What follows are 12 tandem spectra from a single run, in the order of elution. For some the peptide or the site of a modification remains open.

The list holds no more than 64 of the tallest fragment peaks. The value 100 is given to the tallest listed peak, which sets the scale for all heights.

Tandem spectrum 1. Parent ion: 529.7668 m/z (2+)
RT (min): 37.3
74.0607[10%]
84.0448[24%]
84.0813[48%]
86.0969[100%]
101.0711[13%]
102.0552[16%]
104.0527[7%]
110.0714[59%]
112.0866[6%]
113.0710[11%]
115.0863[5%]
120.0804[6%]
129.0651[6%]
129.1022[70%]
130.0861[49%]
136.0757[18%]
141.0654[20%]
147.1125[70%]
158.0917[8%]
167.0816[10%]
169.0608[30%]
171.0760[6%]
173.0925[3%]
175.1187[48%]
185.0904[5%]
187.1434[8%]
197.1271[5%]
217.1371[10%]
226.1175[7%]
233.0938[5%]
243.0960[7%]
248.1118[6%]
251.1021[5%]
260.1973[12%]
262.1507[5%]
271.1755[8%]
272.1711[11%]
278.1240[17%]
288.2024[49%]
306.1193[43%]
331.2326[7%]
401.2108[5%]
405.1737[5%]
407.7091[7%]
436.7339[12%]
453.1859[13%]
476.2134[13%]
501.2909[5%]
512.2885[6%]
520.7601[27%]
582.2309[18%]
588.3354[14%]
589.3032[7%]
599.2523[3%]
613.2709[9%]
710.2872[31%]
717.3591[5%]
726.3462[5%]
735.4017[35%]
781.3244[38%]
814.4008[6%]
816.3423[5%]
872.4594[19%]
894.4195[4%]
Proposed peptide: [+42.0106]-SGHFEQAIK [fairly high]
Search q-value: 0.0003
Organism: Mus musculus
Measured neutral mass: 1057.519 Da
Marked peaks: 147.1125 -> y1, 260.1973 -> y2, 331.2326 -> y3, 588.3354 -> y5, 735.4017 -> y6, 872.4594 -> y7, 436.7339 -> y7^2, 129.1022 -> y1-H2O, 130.0861 -> y1-NH3, 169.0608 -> b2-H2O, 306.1193 -> b3-H2O, 453.1859 -> b4-H2O, 582.2309 -> b5-H2O, 710.2872 -> b6-H2O, 781.3244 -> b7-H2O, 102.0552 -> a1, 520.7601 -> prec-H2O^2, 405.1737 -> internal FEQ, 476.2134 -> internal FEQA, 84.0448 -> imm. E-H2O, 84.0813 -> imm. K-NH3, 86.0969 -> imm. L/I, 101.0711 -> imm. Q, 110.0714 -> imm. H, 120.0804 -> imm. F

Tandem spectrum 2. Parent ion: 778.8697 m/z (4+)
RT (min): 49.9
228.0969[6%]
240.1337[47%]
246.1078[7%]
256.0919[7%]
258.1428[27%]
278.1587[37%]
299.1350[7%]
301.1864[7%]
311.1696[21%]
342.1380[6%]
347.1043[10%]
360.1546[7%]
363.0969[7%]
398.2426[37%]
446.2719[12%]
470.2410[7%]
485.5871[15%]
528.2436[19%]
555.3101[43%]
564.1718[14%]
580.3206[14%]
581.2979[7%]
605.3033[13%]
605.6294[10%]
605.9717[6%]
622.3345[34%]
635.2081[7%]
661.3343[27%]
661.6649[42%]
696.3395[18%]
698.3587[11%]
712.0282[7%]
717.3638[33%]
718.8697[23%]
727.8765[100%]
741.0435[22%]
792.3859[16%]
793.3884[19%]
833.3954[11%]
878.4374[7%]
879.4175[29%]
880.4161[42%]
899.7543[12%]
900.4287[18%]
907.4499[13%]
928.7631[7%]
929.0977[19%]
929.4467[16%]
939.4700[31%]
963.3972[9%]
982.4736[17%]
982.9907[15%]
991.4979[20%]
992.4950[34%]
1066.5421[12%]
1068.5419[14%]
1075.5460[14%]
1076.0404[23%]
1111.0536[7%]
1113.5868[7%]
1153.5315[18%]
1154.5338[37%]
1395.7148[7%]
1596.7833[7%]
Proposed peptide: VASASGGSC[+57.0215]DAPAPAPFN[+0.9840]HRPGSHLDSHRR [fairly high]
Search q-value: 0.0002
Measured neutral mass: 3111.450 Da
Marked peaks: 555.3101 -> y4, 278.1587 -> y4^2, 581.2979 -> y10^2, 727.8765 -> y12^2, 485.5871 -> y12^3, 907.4499 -> y15^2, 605.3033 -> y15^3, 991.4979 -> y17^2, 661.3343 -> y17^3, 1075.5460 -> y19^2, 717.3638 -> y19^3, 1111.0536 -> y20^2, 741.0435 -> y20^3, 899.7543 -> y25^3, 928.7631 -> y26^3, 258.1428 -> b3, 718.8697 -> y12-H2O^2, 982.9907 -> y17-NH3^2, 1066.5421 -> y19-H2O^2, 240.1337 -> b3-H2O, 311.1696 -> b4-H2O, 228.0969 -> internal SAS-H2O, 246.1078 -> internal SAS, 347.1043 -> internal C[+57.0215]DA, 360.1546 -> internal PFN[+0.9840], 363.0969 -> internal SC[+57.0215]D, 528.2436 -> internal PAPFN[+0.9840], 661.6649 -> y17^3 13C, 929.0977 -> y26^3 13C, 1076.0404 -> y19^2 13C

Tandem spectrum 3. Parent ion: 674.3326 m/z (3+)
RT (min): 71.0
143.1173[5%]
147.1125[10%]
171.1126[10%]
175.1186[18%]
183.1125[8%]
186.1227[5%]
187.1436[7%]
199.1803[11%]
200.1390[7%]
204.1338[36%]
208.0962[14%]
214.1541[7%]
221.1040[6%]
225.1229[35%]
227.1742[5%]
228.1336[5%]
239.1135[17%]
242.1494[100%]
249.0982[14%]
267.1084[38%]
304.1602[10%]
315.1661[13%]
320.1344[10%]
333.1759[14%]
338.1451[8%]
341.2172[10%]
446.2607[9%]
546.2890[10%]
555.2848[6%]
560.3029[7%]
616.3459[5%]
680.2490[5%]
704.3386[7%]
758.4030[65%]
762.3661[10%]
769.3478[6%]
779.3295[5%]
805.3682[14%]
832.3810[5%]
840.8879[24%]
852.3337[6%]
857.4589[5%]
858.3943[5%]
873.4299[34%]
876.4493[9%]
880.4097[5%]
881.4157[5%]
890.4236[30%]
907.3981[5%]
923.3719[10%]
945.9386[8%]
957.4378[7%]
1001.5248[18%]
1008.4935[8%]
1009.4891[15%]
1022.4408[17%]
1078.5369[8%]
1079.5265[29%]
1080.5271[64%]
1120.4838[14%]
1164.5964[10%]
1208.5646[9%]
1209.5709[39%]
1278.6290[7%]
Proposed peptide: LQVASDENYKDPTNLQ[+0.9840]GK [high]
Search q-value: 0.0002
Organism: Mus musculus
Measured neutral mass: 2019.976 Da
Marked peaks: 147.1125 -> y1, 204.1338 -> y2, 333.1759 -> y3, 446.2607 -> y4, 560.3029 -> y5, 758.4030 -> y7, 873.4299 -> y8, 1001.5248 -> y9, 1164.5964 -> y10, 1278.6290 -> y11, 704.3386 -> y12^2, 805.3682 -> y14^2, 840.8879 -> y15^2, 890.4236 -> y16^2, 242.1494 -> b2, 341.2172 -> b3, 186.1227 -> y2-H2O, 315.1661 -> y3-H2O, 832.3810 -> y15-NH3^2, 881.4157 -> y16-H2O^2, 945.9386 -> y17-NH3^2, 225.1229 -> b2-NH3, 214.1541 -> a2, 143.1173 -> internal VA-CO, 171.1126 -> internal VA, 200.1390 -> internal QV-CO, 228.1336 -> internal QV

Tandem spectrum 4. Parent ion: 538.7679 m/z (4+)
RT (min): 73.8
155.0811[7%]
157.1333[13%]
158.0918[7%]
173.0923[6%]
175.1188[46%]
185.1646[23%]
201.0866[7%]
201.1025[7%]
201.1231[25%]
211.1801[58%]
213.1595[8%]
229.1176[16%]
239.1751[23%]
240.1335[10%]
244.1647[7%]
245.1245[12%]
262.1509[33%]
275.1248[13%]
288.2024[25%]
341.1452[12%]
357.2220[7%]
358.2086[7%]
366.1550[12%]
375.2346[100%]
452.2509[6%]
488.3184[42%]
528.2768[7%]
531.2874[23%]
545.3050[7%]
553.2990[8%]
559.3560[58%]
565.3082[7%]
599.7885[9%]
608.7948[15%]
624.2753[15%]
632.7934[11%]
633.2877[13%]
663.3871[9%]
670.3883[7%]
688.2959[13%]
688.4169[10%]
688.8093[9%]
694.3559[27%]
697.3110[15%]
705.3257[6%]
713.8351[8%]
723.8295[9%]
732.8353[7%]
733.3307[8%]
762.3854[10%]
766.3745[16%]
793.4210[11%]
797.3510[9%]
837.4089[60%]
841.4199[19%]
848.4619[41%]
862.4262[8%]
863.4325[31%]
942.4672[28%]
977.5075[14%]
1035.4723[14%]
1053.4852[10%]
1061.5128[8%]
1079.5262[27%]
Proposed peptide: EAEKLESEHPDQAQ[+0.9840]AILSR [medium] / EAEKLESEHPDQ[+0.9840]AQAILSR [very low] / EAEKLESEHPDQAQAILSR picked at isotope +1 [very low]
Organism: Mus musculus
Measured neutral mass: 2151.042 Da
Marked peaks for the first candidate: 175.1188 -> y1, 262.1509 -> y2, 375.2346 -> y3, 488.3184 -> y4, 559.3560 -> y5, 201.0866 -> b2, 1053.4852 -> b9, 633.2877 -> b11^2, 697.3110 -> b12^2, 732.8353 -> b13^2, 797.3510 -> b14^2, 158.0918 -> y1-NH3, 245.1245 -> y2-NH3, 357.2220 -> y3-H2O, 358.2086 -> y3-NH3, 670.3883 -> y6-H2O, 553.2990 -> b5-H2O, 1035.4723 -> b9-H2O, 624.2753 -> b11-H2O^2, 723.8295 -> b13-H2O^2, 173.0923 -> a2, 341.1452 -> internal PDQ, 733.3307 -> b13^2 13C

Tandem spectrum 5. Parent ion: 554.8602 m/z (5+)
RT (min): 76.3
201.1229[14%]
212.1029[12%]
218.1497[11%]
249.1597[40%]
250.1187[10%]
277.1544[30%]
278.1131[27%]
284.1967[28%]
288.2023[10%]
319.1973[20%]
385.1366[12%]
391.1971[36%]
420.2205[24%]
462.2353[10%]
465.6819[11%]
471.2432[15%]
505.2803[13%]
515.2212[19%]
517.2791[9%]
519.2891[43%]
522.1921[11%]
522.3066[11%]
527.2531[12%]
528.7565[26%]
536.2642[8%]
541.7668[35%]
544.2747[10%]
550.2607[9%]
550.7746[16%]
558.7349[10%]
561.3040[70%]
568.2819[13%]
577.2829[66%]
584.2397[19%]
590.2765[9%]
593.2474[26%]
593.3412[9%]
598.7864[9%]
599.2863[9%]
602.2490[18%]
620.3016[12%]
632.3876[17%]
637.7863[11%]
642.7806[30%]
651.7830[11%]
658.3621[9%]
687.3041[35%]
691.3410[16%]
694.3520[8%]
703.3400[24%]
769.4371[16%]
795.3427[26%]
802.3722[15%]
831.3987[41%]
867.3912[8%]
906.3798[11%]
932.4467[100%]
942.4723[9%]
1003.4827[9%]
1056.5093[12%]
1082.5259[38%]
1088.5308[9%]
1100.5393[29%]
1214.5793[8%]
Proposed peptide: TMHGHDHNVSSVAIMPN[+0.9840]GDHIVSASR [low]
Measured neutral mass: 2769.265 Da
Marked peaks: 420.2205 -> y4, 519.2891 -> y5, 769.4371 -> y7, 471.2432 -> y9^2, 1056.5093 -> y10, 528.7565 -> y10^2, 577.2829 -> y11^2, 465.6819 -> b8^2, 515.2212 -> b9^2, 558.7349 -> b10^2, 602.2490 -> b11^2, 651.7830 -> b12^2, 687.3041 -> b13^2, 462.2353 -> y9-H2O^2, 568.2819 -> y11-H2O^2, 593.2474 -> b11-H2O^2, 642.7806 -> b12-H2O^2, 284.1967 -> internal VAI, 385.1366 -> internal PN[+0.9840]GD, 522.1921 -> internal PN[+0.9840]GDH

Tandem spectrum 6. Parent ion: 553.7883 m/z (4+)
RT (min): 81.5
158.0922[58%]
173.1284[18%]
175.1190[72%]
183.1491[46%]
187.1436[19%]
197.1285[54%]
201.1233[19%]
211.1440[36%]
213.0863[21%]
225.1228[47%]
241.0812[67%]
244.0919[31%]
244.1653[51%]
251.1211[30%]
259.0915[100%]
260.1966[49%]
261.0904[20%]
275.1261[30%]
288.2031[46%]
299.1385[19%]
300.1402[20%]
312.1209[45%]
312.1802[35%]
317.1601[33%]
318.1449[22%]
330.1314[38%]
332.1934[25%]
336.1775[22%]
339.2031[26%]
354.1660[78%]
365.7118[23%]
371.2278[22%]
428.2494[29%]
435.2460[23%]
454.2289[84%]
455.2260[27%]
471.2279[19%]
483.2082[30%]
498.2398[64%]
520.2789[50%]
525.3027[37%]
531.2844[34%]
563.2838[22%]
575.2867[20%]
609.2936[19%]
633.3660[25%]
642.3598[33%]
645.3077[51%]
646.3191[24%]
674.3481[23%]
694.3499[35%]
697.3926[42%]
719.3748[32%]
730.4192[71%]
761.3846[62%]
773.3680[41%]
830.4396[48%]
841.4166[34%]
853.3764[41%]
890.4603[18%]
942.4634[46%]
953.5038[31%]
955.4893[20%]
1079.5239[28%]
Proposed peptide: KVTEEADKHTVQDPLMELK picked at isotope +1 [fairly high]
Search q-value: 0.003
Organism: Mus musculus
Measured neutral mass: 2211.124 Da (M+1 peak)
Marked peaks: 260.1966 -> y2, 520.2789 -> y4, 633.3660 -> y5, 730.4192 -> y6, 365.7118 -> y6^2, 773.3680 -> b7, 371.2278 -> y3-H2O, 955.4893 -> y8-H2O, 211.1440 -> b2-NH3

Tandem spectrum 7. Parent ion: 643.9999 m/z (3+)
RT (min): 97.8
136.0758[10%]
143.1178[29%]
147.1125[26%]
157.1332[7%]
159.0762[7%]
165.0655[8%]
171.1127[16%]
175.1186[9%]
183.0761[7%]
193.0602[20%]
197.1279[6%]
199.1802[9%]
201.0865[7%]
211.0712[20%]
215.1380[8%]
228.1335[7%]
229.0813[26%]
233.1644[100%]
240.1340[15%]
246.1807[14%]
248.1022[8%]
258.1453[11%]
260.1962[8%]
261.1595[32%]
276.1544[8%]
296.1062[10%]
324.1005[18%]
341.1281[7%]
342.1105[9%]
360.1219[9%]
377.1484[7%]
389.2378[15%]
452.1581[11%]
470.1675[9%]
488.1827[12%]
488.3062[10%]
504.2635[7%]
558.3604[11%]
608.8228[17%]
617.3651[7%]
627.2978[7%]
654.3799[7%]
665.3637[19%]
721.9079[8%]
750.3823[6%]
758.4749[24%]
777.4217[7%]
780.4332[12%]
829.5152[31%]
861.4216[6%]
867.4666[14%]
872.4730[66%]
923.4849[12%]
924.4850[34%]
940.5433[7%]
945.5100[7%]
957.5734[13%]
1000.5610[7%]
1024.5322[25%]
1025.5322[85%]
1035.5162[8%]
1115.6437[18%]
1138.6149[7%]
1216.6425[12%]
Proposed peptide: [+42.0106]-EGMQLISEKPETEAVVK [medium]
Measured neutral mass: 1928.978 Da
Marked peaks: 147.1125 -> y1, 246.1807 -> y2, 872.4730 -> y8, 1000.5610 -> y9, 1216.6425 -> y11, 608.8228 -> y11^2, 665.3637 -> y12^2, 721.9079 -> y13^2, 229.0813 -> b2, 360.1219 -> b3, 488.1827 -> b4, 777.4217 -> y14-NH3^2, 211.0712 -> b2-H2O, 342.1105 -> b3-H2O, 470.1675 -> b4-H2O, 201.0865 -> a2, 627.2978 -> internal PETEAV

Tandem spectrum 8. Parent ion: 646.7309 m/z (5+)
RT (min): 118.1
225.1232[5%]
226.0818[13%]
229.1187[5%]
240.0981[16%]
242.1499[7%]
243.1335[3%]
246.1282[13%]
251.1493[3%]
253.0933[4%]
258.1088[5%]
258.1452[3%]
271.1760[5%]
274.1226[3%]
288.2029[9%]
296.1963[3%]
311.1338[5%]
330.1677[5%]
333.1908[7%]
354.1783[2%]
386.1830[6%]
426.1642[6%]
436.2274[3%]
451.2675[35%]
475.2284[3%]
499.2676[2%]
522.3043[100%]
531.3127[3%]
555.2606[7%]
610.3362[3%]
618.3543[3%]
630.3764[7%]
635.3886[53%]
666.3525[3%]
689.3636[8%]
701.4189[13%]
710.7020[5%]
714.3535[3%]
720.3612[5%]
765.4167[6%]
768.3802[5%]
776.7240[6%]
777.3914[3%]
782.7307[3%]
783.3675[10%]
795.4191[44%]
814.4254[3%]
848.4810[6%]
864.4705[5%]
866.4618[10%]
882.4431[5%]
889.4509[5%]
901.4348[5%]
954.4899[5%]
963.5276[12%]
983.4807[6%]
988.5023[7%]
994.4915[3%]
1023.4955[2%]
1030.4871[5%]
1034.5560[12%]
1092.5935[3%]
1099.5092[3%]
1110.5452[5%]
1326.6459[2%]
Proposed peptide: [+42.0106]-NSKPVHTTILNPHIHLMGDESAC[+57.0215]IAYIR [very low]
Measured neutral mass: 3228.618 Da
Marked peaks: 288.2029 -> y2, 451.2675 -> y3, 522.3043 -> y4, 635.3886 -> y5, 795.4191 -> y6, 866.4618 -> y7, 271.1760 -> y2-NH3, 226.0818 -> b2-H2O, 354.1783 -> b3-H2O, 889.4509 -> b8-H2O, 246.1282 -> internal C[+57.0215]I-CO, 251.1493 -> internal HI, 274.1226 -> internal C[+57.0215]I

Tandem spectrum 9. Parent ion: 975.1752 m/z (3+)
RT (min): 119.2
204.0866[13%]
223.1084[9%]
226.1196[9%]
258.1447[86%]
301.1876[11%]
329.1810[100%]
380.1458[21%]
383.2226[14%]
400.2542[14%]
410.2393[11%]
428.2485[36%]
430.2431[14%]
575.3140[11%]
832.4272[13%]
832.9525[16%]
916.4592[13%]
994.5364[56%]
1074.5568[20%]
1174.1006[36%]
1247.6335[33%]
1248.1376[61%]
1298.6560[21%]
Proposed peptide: SLQVSRLPSSGEAAATPTMSM[+15.9949]TVVTKEK picked at isotope +1 [very low] / SLQVSRLPSSGEAAATPTM[+15.9949]SMTVVTKEK picked at isotope +1 [very low]
Measured neutral mass: 2922.504 Da (M+1 peak)
Marked peaks for the first candidate: 1248.1376 -> y24^2, 329.1810 -> b3, 428.2485 -> b4, 258.1447 -> y2-H2O, 832.4272 -> y16-H2O^2, 410.2393 -> b4-H2O, 301.1876 -> a3, 400.2542 -> a4

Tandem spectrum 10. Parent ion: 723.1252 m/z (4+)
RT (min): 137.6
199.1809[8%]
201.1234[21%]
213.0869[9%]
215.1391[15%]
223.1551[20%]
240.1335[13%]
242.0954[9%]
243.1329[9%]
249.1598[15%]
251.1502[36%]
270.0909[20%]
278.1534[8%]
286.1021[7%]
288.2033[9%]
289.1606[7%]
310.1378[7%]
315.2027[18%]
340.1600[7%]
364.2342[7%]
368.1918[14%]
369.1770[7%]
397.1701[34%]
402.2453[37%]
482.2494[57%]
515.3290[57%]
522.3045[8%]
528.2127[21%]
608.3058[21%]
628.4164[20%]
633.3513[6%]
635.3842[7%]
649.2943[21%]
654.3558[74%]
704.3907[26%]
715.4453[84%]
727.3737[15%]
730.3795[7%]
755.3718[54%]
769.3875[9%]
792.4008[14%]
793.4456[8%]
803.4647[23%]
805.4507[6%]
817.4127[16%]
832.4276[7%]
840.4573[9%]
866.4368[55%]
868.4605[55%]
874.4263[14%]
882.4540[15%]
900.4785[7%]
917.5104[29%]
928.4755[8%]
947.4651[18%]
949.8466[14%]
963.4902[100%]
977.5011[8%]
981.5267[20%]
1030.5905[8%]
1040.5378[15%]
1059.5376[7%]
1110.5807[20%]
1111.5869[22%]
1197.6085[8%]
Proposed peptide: HLIEDFIIESSKFPAAQPPDPNQPAK [medium]
Measured neutral mass: 2888.472 Da
Marked peaks: 315.2027 -> y3, 654.3558 -> y6, 769.3875 -> y7, 866.4368 -> y8, 963.4902 -> y9, 482.2494 -> y9^2, 251.1502 -> b2, 364.2342 -> b3, 608.3058 -> b5, 755.3718 -> b6, 868.4605 -> b7, 1110.5807 -> b9, 1197.6085 -> b10, 201.1234 -> y2-NH3, 1059.5376 -> y20-NH3^2, 223.1551 -> a2, 727.3737 -> a6, 840.4573 -> a7, 213.0869 -> internal PD, 215.1391 -> internal IE-CO, 240.1335 -> internal PAA, 243.1329 -> internal IE, 310.1378 -> internal PPD, 340.1600 -> internal PNQ, 368.1918 -> internal PAAQ, 649.2943 -> internal PPDPNQ, 1111.5869 -> b9 13C

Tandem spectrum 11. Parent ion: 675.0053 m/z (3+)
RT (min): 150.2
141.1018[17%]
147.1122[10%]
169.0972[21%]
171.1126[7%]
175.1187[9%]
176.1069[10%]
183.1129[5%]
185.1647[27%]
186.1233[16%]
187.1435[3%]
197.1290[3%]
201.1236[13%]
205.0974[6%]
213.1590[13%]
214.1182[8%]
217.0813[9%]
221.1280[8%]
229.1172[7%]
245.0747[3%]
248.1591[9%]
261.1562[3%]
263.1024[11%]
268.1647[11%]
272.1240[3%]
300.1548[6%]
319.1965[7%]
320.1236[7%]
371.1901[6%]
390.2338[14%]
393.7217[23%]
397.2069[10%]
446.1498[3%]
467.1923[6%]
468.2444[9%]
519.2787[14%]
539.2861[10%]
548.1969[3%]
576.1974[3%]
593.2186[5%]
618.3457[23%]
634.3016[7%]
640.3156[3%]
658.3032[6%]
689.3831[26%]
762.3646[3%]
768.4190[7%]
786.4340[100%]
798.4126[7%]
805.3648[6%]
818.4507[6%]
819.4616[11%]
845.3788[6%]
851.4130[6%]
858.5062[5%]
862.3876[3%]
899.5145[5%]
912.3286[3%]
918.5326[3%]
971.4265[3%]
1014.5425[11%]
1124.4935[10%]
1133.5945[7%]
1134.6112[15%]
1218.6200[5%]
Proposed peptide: LVSQDN[+0.9840]FGFDLPAVEAATK [medium] / LVSQ[+0.9840]DNFGFDLPAVEAATK [very low]
Organism: Mus musculus
Measured neutral mass: 2021.994 Da
Marked peaks for the first candidate: 147.1122 -> y1, 248.1591 -> y2, 319.1965 -> y3, 390.2338 -> y4, 519.2787 -> y5, 618.3457 -> y6, 689.3831 -> y7, 786.4340 -> y8, 393.7217 -> y8^2, 899.5145 -> y9, 1014.5425 -> y10, 1218.6200 -> y12, 213.1590 -> b2, 658.3032 -> b6, 805.3648 -> b7, 862.3876 -> b8, 1124.4935 -> b10, 768.4190 -> y8-H2O, 185.1647 -> a2, 141.1018 -> internal PA-CO, 169.0972 -> internal PA, 171.1126 -> internal AV, 201.1236 -> internal DL-CO, 205.0974 -> internal FG, 229.1172 -> internal DL, 263.1024 -> internal N[+0.9840]F, 268.1647 -> internal PAV, 272.1240 -> internal EAA, 300.1548 -> internal AVE, 320.1236 -> internal N[+0.9840]FG, 371.1901 -> internal AVEA, 397.2069 -> internal DLPA, 446.1498 -> internal SQDN[+0.9840], 467.1923 -> internal N[+0.9840]FGF, 468.2444 -> internal PAVEA

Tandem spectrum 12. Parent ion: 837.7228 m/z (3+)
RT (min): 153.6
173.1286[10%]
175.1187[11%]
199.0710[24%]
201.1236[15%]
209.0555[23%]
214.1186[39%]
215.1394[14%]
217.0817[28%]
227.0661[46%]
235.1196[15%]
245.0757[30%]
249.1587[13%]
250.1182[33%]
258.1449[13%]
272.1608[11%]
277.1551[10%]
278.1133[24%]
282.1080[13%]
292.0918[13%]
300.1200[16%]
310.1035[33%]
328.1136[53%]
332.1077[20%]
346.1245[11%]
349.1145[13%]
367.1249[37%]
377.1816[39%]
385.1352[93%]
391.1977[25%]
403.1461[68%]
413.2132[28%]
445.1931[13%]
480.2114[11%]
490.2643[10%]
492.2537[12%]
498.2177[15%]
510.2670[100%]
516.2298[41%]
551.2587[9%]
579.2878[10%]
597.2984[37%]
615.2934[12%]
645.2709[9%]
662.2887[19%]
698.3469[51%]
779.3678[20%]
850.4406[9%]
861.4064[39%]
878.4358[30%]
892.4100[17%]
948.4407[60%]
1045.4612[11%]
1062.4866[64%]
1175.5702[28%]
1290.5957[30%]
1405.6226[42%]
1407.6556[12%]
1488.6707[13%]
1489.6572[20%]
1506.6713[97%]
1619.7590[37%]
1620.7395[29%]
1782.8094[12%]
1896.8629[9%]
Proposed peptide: [+42.0106]-DSTGLVNYLTDDLNSYTSPHEK [fairly high]
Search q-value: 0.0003
Organism: Mus musculus
Measured neutral mass: 2510.147 Da
Marked peaks: 413.2132 -> y3, 510.2670 -> y4, 597.2984 -> y5, 698.3469 -> y6, 861.4064 -> y7, 948.4407 -> y8, 1062.4866 -> y9, 1175.5702 -> y10, 1290.5957 -> y11, 1405.6226 -> y12, 1506.6713 -> y13, 1619.7590 -> y14, 1782.8094 -> y15, 1896.8629 -> y16, 245.0757 -> b2, 346.1245 -> b3, 403.1461 -> b4, 516.2298 -> b5, 615.2934 -> b6, 892.4100 -> b8, 258.1449 -> y2-H2O, 492.2537 -> y4-H2O, 579.2878 -> y5-H2O, 1045.4612 -> y9-NH3, 1488.6707 -> y13-H2O, 1489.6572 -> y13-NH3, 227.0661 -> b2-H2O, 328.1136 -> b3-H2O, 385.1352 -> b4-H2O, 498.2177 -> b5-H2O, 217.0817 -> a2, 214.1186 -> internal VN, 215.1394 -> internal LT, 235.1196 -> internal PH, 249.1587 -> internal YL-CO, 250.1182 -> internal NY-CO, 272.1608 -> internal TGL, 277.1551 -> internal YL, 278.1133 -> internal NY, 332.1077 -> internal TDD, 377.1816 -> internal VNY, 391.1977 -> internal NYL, 445.1931 -> internal LTDD, 490.2643 -> internal LVNY

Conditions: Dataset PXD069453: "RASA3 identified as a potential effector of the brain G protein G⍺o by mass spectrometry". Sample from Mus musculus. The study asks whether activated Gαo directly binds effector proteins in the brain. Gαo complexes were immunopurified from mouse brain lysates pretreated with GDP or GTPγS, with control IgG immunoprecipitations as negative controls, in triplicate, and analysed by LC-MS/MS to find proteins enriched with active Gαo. Whole brain lysate pretreated with GDP or GTPγS; anti-Gαo or control IgG crosslinked-bead IP; short SDS-PAGE gel plug, in-gel trypsin digestion; nanoACQUITY UPLC C18, Q Exactive Plus DDA HCD. Sample details: material: whole brain lysate immunoprecipitate; treatment: anti-Gαo IP, GTPγS; dose: 100 µM nucleotide; extract: gel plug in-gel tryptic digest. The proteins had been digested by trypsin. Mass spectrometer: Q Exactive Plus.